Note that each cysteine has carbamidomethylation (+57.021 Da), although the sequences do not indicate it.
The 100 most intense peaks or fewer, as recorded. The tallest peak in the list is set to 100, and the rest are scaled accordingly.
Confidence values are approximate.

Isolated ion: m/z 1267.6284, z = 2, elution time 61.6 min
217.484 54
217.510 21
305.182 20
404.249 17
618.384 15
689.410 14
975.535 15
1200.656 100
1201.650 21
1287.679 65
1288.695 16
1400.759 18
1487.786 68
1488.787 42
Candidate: MTNNTGNTNVSLSPQSAQATIVSAK
Reliability: 0.90
Calculated mass: 2533.2442 Da | Precursor mass error: -0.8 ppm | Cleavages seen: 9 of 24 | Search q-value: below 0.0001 | Taxon: Streptococcus mutans | Precursor neutral mass: 2533.242 Da | Residues whose order the peaks leave open: M1-V10, P14-Q15, S16-Q18, T20-I21, S23-K25
Fragment matches: 305.182 y(3) | 404.249 y(4) | 618.384 y(6) | 689.410 y(7) | 975.535 y(10) | 1200.656 y(12) | 1287.679 y(13) | 1400.759 y(14) | 1487.786 y(15) | 1201.650 y(12) M+1 | 1488.787 y(15) M+1

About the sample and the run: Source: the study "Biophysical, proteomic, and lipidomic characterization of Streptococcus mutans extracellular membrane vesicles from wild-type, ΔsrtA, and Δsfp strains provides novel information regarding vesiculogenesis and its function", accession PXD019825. Sampled organism(s): Streptococcus mutans serotype C. The digest was prepared with trypsin. Run on Q Exactive HF.